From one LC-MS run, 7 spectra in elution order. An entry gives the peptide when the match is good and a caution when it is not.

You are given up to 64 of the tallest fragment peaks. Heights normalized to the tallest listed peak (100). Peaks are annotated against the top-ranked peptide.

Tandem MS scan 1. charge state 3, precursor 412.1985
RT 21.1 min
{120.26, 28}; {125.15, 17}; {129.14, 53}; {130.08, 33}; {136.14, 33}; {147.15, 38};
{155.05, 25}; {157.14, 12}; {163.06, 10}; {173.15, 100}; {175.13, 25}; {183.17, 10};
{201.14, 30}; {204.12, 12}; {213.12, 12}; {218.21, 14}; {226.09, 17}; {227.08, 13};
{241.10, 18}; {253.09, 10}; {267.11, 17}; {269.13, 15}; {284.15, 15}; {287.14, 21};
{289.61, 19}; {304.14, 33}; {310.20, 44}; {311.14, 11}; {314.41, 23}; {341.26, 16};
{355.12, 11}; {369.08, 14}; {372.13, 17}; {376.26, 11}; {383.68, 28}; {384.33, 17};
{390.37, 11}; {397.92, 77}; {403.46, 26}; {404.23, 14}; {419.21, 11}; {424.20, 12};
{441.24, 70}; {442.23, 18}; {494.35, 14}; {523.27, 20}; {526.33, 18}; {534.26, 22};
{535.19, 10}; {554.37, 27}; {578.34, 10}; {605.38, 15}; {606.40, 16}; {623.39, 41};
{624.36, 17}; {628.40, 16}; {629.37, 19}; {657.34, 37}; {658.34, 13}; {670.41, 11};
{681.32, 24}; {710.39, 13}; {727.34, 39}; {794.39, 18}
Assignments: [(147.15, "y1"), (310.20, "y2"), (578.34, "y4"), (681.32, "y5"), (341.26, "y5^2+"), (287.14, "b2"), (554.37, "b5"), (657.34, "b6"), (129.14, "y1-H2O"), (397.92, "y6^2+ or b7^2+"), (424.20, "b4-NH3 or y3-NH3"), (441.24, "y3 or b4"), (794.39, "y6 or b7"), (136.14, "imm. Y"), (658.34, "b6 M+1")]
Rank 1: [+43.0058]-SRPGLCHMYK
Confidence: likely

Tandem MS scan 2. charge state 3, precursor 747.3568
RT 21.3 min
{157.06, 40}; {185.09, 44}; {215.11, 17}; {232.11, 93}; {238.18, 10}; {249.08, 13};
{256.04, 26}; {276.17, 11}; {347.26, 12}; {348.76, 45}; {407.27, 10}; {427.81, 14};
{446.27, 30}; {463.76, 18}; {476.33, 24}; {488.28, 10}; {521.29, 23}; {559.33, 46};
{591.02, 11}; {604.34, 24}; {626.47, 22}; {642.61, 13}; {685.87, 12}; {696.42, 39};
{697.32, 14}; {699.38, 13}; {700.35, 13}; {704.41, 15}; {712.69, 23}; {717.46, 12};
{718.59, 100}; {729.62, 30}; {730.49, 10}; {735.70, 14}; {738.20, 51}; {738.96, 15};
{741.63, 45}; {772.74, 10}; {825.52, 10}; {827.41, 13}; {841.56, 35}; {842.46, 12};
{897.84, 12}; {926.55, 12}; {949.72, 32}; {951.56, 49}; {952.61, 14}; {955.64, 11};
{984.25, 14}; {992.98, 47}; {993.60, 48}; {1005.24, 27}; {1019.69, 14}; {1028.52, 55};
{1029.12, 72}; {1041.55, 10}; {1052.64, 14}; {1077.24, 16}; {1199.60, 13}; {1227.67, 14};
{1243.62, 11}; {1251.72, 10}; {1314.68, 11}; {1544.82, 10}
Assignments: [(232.11, "y2"), (347.26, "y3"), (446.27, "y4"), (559.33, "y5"), (696.42, "y6"), (348.76, "y6^2+"), (825.52, "y7"), (926.55, "y8"), (463.76, "y8^2+"), (1041.55, "y9"), (521.29, "y9^2+"), (1243.62, "y11"), (604.34, "y16^3+"), (949.72, "y17^2+"), (992.98, "y18^2+"), (1028.52, "y19^2+"), (1077.24, "y20^2+"), (718.59, "y20^3+"), (185.09, "b2"), (256.04, "b3"), (1199.60, "b12"), (1314.68, "b13"), (1544.82, "b15"), (772.74, "b15^2+"), (841.56, "b16^2+"), (897.84, "b17^2+"), (1005.24, "b19^2+"), (215.11, "y2-NH3"), (1019.69, "y19-H2O^2+"), (238.18, "b3-H2O"), (699.38, "b14-H2O^2+"), (157.06, "a2"), (741.63, "prec-H2O^3+")]
Rank 1: SPASSQRPSVSDDTEHLVN[+0.9840]GR
Confidence: confident
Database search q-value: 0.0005

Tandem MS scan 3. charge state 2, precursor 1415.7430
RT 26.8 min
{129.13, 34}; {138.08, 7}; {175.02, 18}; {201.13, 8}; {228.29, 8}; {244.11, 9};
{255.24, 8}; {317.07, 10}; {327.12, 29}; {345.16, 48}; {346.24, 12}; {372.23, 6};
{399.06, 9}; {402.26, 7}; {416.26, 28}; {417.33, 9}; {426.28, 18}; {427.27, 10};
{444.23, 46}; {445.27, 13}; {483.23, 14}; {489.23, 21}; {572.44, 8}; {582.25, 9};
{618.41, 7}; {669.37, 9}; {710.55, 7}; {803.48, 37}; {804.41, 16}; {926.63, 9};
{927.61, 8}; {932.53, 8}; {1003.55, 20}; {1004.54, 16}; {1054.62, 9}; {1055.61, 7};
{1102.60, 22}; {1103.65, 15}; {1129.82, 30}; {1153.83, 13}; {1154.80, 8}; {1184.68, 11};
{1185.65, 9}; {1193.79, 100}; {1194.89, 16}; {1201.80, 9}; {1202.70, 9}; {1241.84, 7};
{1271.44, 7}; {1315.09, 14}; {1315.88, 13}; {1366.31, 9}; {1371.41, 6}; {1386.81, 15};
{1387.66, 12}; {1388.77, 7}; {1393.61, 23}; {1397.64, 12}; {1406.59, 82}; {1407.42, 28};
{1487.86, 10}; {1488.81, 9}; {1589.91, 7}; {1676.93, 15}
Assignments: [(175.02, "y1"), (402.26, "y3"), (489.23, "y4"), (618.41, "y5"), (803.48, "y7"), (932.53, "y8"), (1003.55, "y9"), (1102.60, "y10"), (1201.80, "y11"), (1589.91, "y15"), (1676.93, "y16"), (1129.82, "y22^2+"), (1193.79, "y23^2+"), (1315.09, "y26^2+"), (201.13, "b2"), (345.16, "b4"), (444.23, "b5"), (572.44, "b6"), (669.37, "b7"), (926.63, "b10"), (1054.62, "b11"), (1153.83, "b12"), (327.12, "b4-H2O"), (426.28, "b5-H2O"), (317.07, "a4"), (416.26, "a5"), (1184.68, "y11-NH3 or y23-H2O^2+"), (1406.59, "prec-H2O^2+"), (445.27, "b5 M+1"), (804.41, "y7 M+1"), (1004.54, "y9 M+1"), (1055.61, "b11 M+1"), (1103.65, "y10 M+1"), (1154.80, "b12 M+1"), (1202.70, "y11 M+1")]
Rank 1: VTSGVKPSGLQVSTTGQ[+0.9840]VVAEGQESVQR isolated at M+1
Confidence: possible
Not ruled out: VTSGVKPSGLQVSTTGQVVAEGQESVQR isolated at M+2 (unlikely); VTSGVKPSGLQVSTTGQVVAEGQ[+0.9840]ESVQR isolated at M+1 (unlikely)
Source protein: Periaxin (Prx, O55103) | Taxon: Mus musculus

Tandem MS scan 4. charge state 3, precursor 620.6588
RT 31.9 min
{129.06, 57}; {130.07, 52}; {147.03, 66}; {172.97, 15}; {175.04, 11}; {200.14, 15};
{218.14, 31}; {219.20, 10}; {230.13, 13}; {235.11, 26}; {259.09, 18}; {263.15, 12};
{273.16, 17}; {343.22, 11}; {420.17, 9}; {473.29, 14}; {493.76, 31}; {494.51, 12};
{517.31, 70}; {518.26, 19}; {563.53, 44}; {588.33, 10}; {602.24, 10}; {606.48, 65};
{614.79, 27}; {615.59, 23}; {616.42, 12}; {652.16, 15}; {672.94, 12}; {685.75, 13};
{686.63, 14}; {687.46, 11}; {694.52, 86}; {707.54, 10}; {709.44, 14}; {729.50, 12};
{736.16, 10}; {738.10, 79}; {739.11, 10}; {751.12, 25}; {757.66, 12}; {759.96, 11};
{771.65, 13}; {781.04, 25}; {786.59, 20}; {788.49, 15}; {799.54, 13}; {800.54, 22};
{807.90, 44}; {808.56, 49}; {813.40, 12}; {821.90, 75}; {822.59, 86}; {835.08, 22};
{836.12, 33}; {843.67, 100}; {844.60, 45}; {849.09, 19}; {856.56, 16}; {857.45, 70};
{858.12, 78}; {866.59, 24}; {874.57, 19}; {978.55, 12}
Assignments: [(147.03, "y1"), (218.14, "y2"), (473.29, "y5"), (588.33, "y6"), (493.76, "y9^2+"), (172.97, "b1"), (230.13, "b2"), (343.22, "b3"), (874.57, "b7"), (494.51, "b8^2+"), (694.52, "b11^2+"), (738.10, "b12^2+"), (786.59, "b13^2+"), (821.90, "b14^2+"), (857.45, "b15^2+"), (129.06, "y1-H2O"), (200.14, "y2-H2O"), (563.53, "y15^3+ or b9-H2O^2+"), (614.79, "prec-H2O^3+")]
Rank 1: [+43.0058]-EGIFVRELREDSPAAK
Confidence: probable
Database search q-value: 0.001 | Source protein: Periaxin (Prx, O55103) | Taxon: Mus musculus

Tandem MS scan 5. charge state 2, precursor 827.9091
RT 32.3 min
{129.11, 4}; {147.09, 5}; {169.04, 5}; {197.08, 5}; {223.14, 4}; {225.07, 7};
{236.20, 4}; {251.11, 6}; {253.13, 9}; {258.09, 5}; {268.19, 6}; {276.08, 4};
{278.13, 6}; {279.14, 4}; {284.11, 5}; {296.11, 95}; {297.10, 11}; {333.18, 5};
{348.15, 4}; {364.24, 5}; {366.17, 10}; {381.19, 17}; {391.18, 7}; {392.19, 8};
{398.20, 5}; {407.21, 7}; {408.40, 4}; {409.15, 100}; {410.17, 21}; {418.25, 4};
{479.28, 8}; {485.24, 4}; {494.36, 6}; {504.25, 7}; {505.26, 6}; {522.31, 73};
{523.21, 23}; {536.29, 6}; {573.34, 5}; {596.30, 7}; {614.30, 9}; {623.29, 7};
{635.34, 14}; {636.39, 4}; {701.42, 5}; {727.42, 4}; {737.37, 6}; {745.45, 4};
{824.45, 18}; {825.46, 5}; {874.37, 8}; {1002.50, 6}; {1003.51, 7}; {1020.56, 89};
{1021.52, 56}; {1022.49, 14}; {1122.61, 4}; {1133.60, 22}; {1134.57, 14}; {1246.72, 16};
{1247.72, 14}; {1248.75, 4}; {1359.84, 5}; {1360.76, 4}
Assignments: [(147.09, "y1"), (276.08, "y2"), (407.21, "y3"), (536.29, "y4"), (623.29, "y5"), (737.37, "y6"), (824.45, "y7"), (1020.56, "y9"), (1133.60, "y10"), (1246.72, "y11"), (1359.84, "y12"), (296.11, "b2"), (409.15, "b3"), (522.31, "b4"), (635.34, "b5"), (129.11, "y1-H2O"), (258.09, "y2-H2O"), (1002.50, "y9-H2O"), (1003.51, "y9-NH3"), (278.13, "b2-H2O"), (391.18, "b3-H2O"), (392.19, "b3-NH3"), (504.25, "b4-H2O"), (268.19, "a2"), (381.19, "a3"), (494.36, "a4"), (410.17, "b3 M+1"), (523.21, "b4 M+1"), (636.39, "b5 M+1"), (825.46, "y7 M+1"), (1021.52, "y9 M+1"), (1134.57, "y10 M+1"), (1247.72, "y11 M+1"), (1360.76, "y12 M+1")]
Rank 1: [+43.0058]-DHLLIPVSNSEMEK
Confidence: probable
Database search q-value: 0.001 | Source protein: N(G),N(G)-dimethylarginine dimethylaminohydrolase 1 (Ddah1, Q9CWS0) | Taxon: Mus musculus

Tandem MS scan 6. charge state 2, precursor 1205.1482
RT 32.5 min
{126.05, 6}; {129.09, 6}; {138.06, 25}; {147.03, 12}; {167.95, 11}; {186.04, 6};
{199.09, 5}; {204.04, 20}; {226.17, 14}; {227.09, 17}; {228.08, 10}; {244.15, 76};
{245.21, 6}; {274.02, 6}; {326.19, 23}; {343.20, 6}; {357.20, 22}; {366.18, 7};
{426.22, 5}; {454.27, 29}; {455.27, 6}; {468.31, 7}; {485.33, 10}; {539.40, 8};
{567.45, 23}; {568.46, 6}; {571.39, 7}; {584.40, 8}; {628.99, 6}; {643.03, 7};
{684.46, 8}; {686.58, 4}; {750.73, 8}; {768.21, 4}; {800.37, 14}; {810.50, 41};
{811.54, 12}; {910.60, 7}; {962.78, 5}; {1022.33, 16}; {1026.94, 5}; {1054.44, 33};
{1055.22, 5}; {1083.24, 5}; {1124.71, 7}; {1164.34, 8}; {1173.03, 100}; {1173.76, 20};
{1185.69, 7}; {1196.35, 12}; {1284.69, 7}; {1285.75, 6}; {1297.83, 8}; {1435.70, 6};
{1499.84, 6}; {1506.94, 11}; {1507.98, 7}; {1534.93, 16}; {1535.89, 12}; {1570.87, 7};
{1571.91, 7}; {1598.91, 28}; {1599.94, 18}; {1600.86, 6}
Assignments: [(147.03, "y1"), (244.15, "y2"), (357.20, "y3"), (485.33, "y4"), (584.40, "y5"), (810.50, "y7"), (1124.71, "y10"), (1054.44, "y18^2+"), (571.39, "b5"), (684.46, "b6"), (910.60, "b8"), (1185.69, "b10"), (1284.69, "b11"), (1499.84, "b13"), (1598.91, "b14"), (800.37, "b14^2+"), (129.09, "y1-H2O"), (226.17, "y2-H2O"), (227.09, "y2-NH3"), (468.31, "y4-NH3"), (274.02, "a3"), (1570.87, "a14"), (811.54, "y7 M+1"), (1285.75, "b11 M+1"), (1599.94, "b14 M+1")]
Rank 1: VSDIRLPEM[+15.9949]QVSQVPEVQLPK isolated at M+1
Confidence: probable
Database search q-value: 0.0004 | Source protein: Periaxin (Prx, O55103) | Taxon: Mus musculus

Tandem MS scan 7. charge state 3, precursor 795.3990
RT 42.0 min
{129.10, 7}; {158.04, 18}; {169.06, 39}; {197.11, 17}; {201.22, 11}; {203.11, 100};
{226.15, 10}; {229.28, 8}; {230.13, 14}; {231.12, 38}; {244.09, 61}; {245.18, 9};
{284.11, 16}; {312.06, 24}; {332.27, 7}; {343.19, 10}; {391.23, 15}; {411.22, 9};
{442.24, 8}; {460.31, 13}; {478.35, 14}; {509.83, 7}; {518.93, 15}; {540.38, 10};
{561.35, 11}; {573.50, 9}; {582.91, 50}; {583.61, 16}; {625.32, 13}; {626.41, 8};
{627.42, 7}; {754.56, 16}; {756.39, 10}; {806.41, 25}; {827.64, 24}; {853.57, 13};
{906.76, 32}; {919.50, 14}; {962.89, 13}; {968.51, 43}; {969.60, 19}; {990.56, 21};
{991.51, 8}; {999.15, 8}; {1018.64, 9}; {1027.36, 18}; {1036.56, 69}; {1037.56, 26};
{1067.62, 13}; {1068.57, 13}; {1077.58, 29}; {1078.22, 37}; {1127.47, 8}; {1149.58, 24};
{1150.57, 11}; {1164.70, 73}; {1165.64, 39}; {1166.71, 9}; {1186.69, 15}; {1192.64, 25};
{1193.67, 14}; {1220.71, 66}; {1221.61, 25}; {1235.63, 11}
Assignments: [(244.09, "y2"), (391.23, "y3"), (478.35, "y4"), (625.32, "y5"), (754.56, "y6"), (853.57, "y7"), (968.51, "y8"), (1067.62, "y9"), (1164.70, "y10"), (582.91, "y10^2+"), (1235.63, "y11"), (827.64, "y15^2+"), (906.76, "y17^2+"), (962.89, "y18^2+"), (1027.36, "y20^2+"), (1077.58, "y21^2+"), (1127.47, "y22^2+"), (231.12, "b2"), (332.27, "b3"), (573.50, "b6"), (1036.56, "b11"), (518.93, "b11^2+"), (1149.58, "b12"), (1220.71, "b13"), (129.10, "y1-H2O"), (226.15, "y2-H2O"), (442.24, "b5-H2O"), (509.83, "b11-H2O^2+"), (203.11, "a2"), (460.31, "b5 or y4-H2O"), (969.60, "y8 M+1"), (1037.56, "b11 M+1"), (1150.57, "b12 M+1"), (1165.64, "y10 M+1"), (1221.61, "b13 M+1")]
Rank 1: MVTGALGTPADLAPVDVEFSFPK, carrying a sodium ion in place of a proton (+21.982 Da) at an undetermined site
Confidence: probable
Source protein: Periaxin (Prx, O55103) | Taxon: Mus musculus

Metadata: Source organism: Mus musculus. Experimental condition: strain: C57BL/6J; material: sciatic nerve myelin fraction (pooled nerves); extract: myelin isolated by sucrose gradient ultracentrifugation. Cleaved with trypsin. For these measurements the instrument was Orbitrap Fusion Lumos and fragmentation was done by HCD. Fragment masses are of low resolution, good to about 0.5 m/z.